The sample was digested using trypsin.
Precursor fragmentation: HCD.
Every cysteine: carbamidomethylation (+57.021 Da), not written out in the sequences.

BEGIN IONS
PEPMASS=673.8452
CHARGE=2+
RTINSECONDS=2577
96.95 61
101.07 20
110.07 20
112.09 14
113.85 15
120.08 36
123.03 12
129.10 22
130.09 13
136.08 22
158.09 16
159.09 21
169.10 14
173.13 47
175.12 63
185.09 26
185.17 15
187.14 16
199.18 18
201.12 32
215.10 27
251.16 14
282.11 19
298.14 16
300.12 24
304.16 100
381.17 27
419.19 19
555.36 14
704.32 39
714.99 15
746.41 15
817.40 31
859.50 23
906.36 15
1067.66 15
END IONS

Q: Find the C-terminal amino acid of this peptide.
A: R (arginine).

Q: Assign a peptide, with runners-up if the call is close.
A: VDTTILGLDDER [very likely]

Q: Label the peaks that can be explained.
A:
y1: 175.12
y2: 304.16
y3: 419.19
y6: 704.32
y7: 817.40
b2: 215.10
y1-NH3: 158.09
b3-H2O: 298.14
Imm-R-NH3: 112.09